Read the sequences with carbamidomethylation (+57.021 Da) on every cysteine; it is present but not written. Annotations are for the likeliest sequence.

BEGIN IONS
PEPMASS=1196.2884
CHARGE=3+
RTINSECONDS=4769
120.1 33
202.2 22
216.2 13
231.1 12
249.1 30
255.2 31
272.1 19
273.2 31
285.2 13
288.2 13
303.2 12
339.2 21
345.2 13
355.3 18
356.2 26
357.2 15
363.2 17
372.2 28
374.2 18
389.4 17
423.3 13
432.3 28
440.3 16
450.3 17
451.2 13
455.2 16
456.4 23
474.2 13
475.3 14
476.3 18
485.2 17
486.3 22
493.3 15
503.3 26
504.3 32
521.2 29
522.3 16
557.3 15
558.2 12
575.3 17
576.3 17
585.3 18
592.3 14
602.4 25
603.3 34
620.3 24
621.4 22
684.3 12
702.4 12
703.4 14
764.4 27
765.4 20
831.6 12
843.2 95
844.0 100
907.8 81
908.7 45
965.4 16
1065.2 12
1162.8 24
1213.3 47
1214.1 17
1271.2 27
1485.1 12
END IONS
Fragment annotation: y(15)^2 at 843.2, y(16)^2 at 907.8, b(6)-17 at 603.3, immonium F at 120.1, b(5)-17 at 504.3, y(2)-17 at 255.2, b(2) at 249.1, b(5) at 521.2, b(4)-18 at 432.3, y(7) at 764.4, b(5)-18 at 503.3, b(6)-18 at 602.4, b(6) at 620.3, y(2) at 272.1, b(4) at 450.3, b(3) at 363.2, y(4) at 440.3, y(17)^2 at 965.4, b(3)-18 at 345.2, y(4)-17 at 423.3, b(7)-17 at 702.4, b(2)-18 at 231.1
Suggested sequence: FTNSAVVETVDTPVVVDEPRPVENVEQPVPAPR
ID confidence: 90%
Other contenders: n/a
Calculated mass: 3585.8315 Da
Explained intensity: 42%
Backbone bonds with an ion: 11 of 32
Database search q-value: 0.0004

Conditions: Sample species: Salmonella phage SPN3US. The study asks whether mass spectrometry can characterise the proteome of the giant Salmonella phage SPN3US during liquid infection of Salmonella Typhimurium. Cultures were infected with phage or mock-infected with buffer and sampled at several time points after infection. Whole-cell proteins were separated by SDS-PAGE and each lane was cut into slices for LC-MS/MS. Experimental condition: material: cells; medium: M9CA medium with glucose. The proteins underwent trypsin digestion. Instrument of acquisition: Orbitrap Fusion Lumos. Fragments were measured at unit resolution, so match them within 0.5 m/z.